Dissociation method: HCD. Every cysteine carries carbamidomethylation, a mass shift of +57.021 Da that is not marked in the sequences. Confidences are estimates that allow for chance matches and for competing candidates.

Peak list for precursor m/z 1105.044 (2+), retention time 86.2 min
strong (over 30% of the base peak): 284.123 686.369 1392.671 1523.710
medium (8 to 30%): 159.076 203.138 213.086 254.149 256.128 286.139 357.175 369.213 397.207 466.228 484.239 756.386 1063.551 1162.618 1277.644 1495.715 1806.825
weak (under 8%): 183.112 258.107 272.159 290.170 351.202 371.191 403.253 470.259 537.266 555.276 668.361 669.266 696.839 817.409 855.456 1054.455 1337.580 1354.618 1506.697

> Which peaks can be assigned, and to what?
- y2, 203.138
- y3, 290.170
- y4, 403.253
- y7, 686.369
- y8, 817.409
- y13, 1354.618
- b3, 286.139
- b4, 357.175
- b5, 470.259
- b8, 756.386
- b9, 855.456
- b11, 1063.551
- b12, 1162.618
- b13, 1277.644
- b14, 1392.671
- b14++, 696.839
- b15, 1523.710
- b18, 1806.825
- y3-H2O, 272.159
- y7-H2O, 668.361
- b15-NH3, 1506.697
- a15, 1495.715
- internal SA, 159.076
- internal PN[Deamidated], 213.086
- internal ADA, 258.107
- internal PN[Deamidated]A, 284.123
- internal ADAL, 371.191
- internal PN[Deamidated]AL, 397.207
- internal PN[Deamidated]ALS, 484.239
- internal PN[Deamidated]ALSA, 555.276

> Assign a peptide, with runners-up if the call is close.
VADALTNAVAHVDDMPN[Deamidated]ALSAL
Conf.: 0.99
Other contenders: none

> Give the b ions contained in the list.
b3, b4, b5, b8, b9, b11, b12, b13, b14, b15 and b18.

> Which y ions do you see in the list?
y2, y3, y4, y7, y8 and y13.

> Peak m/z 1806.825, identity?
m/z 1806.825 corresponds to b18, i.e. the first 18 residues (VADALTNAVAHVDDMPNA), charge 1+.

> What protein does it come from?
Hemoglobin subunit alpha (HBA1, P69905), residues 63 to 84.